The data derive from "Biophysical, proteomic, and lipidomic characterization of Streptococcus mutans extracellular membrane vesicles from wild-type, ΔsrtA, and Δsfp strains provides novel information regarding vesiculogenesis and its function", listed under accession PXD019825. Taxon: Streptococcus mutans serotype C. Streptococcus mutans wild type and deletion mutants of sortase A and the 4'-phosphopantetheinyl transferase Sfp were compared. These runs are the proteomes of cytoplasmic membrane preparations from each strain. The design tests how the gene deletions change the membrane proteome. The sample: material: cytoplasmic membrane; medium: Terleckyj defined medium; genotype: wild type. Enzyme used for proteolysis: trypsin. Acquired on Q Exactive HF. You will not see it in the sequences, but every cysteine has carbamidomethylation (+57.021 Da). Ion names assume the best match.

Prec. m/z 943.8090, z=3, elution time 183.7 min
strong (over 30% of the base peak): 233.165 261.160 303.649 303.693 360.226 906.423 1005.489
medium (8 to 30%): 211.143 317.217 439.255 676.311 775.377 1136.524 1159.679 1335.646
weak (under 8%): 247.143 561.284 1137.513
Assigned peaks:
| m/z | ion |
|---|---|
| 317.217 | y(3) |
| 561.284 | y(5) |
| 676.311 | y(6) |
| 775.377 | y(7) |
| 906.423 | y(8) |
| 1005.489 | y(9) |
| 1136.524 | y(10) |
| 261.160 | b(2) |
| 360.226 | b(3) |
| 233.165 | a(2) |
| 211.143 | int. PI |
| 247.143 | int. FV |
| 439.255 | int. PIID |
Match: LFVLSPIIDAFFDNTMVMVDDEAVK - very likely
Molecular formula: C130H201N27O39S2
Theoretical neutral mass: 2828.4016 Da
Error: +1.2 ppm
Matched intensity: 79%
Bonds covered: 9 of 24
Taxon: Streptococcus mutans
Order not fixed by the main ion series: L1-F2, L4-T15, D21-E22, A23-K25